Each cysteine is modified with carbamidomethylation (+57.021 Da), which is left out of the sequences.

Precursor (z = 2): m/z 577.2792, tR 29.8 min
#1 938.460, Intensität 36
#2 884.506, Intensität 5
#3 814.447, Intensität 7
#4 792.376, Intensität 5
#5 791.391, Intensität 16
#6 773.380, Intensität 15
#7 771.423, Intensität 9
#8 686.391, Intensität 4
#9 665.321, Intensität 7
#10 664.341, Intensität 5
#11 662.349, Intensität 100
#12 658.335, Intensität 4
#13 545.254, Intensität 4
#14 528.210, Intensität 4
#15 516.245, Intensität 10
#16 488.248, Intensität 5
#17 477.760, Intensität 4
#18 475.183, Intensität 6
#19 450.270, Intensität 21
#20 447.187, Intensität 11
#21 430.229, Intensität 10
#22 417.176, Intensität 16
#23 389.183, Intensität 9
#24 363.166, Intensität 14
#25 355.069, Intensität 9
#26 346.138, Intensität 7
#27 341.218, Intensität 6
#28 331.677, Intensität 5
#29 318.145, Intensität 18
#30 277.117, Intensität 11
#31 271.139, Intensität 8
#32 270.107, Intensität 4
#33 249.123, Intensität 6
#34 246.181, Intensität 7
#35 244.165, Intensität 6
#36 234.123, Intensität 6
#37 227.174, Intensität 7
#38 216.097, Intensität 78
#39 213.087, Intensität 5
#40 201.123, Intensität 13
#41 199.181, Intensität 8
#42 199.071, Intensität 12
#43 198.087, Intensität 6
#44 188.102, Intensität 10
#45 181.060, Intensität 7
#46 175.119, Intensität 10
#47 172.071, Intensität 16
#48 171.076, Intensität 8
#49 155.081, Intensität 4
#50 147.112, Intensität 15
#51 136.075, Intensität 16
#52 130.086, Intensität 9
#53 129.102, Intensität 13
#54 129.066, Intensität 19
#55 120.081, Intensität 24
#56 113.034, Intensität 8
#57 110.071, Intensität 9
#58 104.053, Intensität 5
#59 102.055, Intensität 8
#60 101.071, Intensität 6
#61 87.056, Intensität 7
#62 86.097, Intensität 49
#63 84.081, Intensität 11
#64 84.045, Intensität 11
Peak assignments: {"y_1": 147.11, "y_2": 246.18, "y_4": 450.27, "y_6": 662.35, "y_6++": 331.68, "y_7": 791.39, "y_8": 938.46, "b_2": 216.10, "b_3": 363.17, "y_1-H2O": 129.10, "y_1-NH3": 130.09, "y_7-H2O": 773.38, "b_2-H2O": 198.09, "b_2-NH3": 199.07, "b_3-NH3": 346.14, "b_4-NH3": 475.18, "a_2": 188.10, "int PD": 213.09, "int FE-CO": 249.12, "int PDG": 270.11, "int FE": 277.12, "int PDGF": 417.18, "int PDGFV": 516.25, "imm E-H2O": 84.05, "imm K-NH3": 84.08, "imm N": 87.06, "imm E": 102.06, "imm F": 120.08}
Candidate peptides:
  TNFEPDGFVK, almost certain
Mods: none
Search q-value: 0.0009
Neutral mass: 1152.544 Da
Order taken from the database: T1-N2, P5-D6, G7-F8

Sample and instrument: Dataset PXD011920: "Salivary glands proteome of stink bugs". enzyme=trypsin. The spectra were recorded on Q Exactive Plus.